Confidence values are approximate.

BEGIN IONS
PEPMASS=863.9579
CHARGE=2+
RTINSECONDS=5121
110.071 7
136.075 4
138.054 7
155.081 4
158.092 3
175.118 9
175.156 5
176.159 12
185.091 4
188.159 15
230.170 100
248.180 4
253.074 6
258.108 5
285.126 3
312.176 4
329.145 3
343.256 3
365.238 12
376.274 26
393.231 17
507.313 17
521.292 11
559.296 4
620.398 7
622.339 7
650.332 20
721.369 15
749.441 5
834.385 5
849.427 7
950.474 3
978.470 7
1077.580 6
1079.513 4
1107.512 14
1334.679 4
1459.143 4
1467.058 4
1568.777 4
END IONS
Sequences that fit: {"(tmt)-YQEAQEEIMK(tmt)": "99%"}
PTMs: a TMT 6/10/11-plex tag on the N-terminus and a TMT 6/10/11-plex tag on K10; Elemental formula: C70[13C]8H125N15[15N]2O24S; Calculated monoisotopic mass: 1725.9013 Da; Error: -0.0 ppm; Share of listed intensity explained: 73%; Protein match: Ankycorbin (RAI14, Q9P0K7); Protein's organism: Homo sapiens; Order not shown by the fragments: none
Peak labels:
- y1, 376.274
- y2, 507.313
- y3, 620.398
- y4, 749.441
- y7, 1077.580
- y9, 1334.679
- b1, 393.231
- b2, 521.292
- b3, 650.332
- b4, 721.369
- b5, 849.427
- b6, 978.470
- b7, 1107.512
- a1, 365.238
- a3, 622.339
- a6, 950.474
- a7, 1079.513
- int. QE, 258.108
- int. QEA, 329.145
- Imm-Y, 136.075
- cleaved tag, 230.170

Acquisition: The sample was prepared from Homo sapiens. The sample: strain: KKU-213; material: biliary tract cancer cells; extract: whole proteome. Proteins were proteolysed with trypsin. Spectra from Q Exactive.